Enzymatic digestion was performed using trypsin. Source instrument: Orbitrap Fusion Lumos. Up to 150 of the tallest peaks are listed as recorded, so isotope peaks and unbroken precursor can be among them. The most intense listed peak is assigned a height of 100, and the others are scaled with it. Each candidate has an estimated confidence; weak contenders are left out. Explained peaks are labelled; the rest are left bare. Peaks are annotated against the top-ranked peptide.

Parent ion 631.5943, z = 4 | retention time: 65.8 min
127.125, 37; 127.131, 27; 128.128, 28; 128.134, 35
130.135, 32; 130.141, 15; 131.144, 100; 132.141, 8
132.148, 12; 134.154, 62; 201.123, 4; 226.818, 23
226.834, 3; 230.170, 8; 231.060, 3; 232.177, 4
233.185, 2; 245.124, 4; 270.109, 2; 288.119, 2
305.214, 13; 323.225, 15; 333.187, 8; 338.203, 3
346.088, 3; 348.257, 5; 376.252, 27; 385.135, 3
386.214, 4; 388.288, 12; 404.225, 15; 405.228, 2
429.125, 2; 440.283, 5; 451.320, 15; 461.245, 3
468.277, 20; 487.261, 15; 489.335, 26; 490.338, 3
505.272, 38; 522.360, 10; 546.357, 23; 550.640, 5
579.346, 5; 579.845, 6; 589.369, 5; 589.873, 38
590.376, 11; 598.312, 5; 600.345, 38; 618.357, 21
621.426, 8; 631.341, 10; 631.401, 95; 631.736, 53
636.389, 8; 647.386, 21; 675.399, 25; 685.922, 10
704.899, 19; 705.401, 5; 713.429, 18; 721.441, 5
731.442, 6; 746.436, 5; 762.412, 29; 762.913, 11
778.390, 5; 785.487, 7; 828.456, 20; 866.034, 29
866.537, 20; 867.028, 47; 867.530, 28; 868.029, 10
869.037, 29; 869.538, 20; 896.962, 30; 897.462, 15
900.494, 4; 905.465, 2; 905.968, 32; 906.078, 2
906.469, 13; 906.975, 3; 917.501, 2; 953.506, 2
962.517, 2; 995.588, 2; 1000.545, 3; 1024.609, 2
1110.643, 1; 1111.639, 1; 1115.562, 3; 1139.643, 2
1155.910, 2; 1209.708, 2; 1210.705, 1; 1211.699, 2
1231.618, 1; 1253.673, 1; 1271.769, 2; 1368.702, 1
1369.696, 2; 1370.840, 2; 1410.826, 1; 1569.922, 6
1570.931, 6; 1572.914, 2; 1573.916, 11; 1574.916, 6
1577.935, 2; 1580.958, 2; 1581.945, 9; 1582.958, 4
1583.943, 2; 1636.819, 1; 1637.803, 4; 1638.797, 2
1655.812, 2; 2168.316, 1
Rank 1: no peptide assigned